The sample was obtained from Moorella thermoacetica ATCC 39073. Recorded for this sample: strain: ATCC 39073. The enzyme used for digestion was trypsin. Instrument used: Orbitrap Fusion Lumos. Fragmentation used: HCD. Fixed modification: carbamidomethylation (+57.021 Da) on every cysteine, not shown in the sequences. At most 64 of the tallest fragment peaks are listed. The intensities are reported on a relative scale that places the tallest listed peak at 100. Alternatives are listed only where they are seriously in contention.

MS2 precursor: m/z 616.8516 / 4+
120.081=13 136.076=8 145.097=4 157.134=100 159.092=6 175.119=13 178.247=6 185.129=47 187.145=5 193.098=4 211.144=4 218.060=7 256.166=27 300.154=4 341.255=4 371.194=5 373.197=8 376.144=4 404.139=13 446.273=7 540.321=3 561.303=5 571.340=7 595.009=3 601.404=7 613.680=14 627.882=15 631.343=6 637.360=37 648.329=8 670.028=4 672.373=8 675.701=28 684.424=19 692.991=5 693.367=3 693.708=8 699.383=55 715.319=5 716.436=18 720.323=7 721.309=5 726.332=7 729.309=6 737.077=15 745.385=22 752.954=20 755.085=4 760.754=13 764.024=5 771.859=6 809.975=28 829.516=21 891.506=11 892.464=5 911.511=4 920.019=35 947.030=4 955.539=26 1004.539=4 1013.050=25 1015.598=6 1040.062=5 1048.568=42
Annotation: y1 +R (175.119), y6 (672.373), y10^2 (571.340), y11^2 +L (627.882), y12^2 +L (684.424), y13^2 +H (752.954), y14^2 +N (809.975), y14^3 (540.321), y15^2 +Y (891.506), y16^2 +G (920.019), y16^3 (613.680), y17^2 +A (955.539), y17^3 (637.360), y18^2 +D (1013.050), y18^3 (675.701), y19^2 +A (1048.568), y19^3 (699.383), y20^3 +I (737.077), y21^3 +A (760.754), b2 +AI (185.129), b3 +A (256.166), y16-NH3^2 (911.511), y17-NH3^2 (947.030), y18-NH3^2 (1004.539), y19-NH3^2 (1040.062), a2 (157.134), int(IAD) (300.154), int(AIAD) (371.194), imm Y (136.076)
Plausible peptides:
1) AIAIADAGYNHLLSILRPGLTER: 55%
2) AIAIADAGYNHLLSILRPGITER: 30%
Mass alone cannot separate the I and L versions.
Likely co-fragmented peptide: CGWLDTVILR (2+), giving b2 (218.060), b3 (404.139), y5 (601.404), y6 (716.436), y7 (829.516), y8 (1015.598)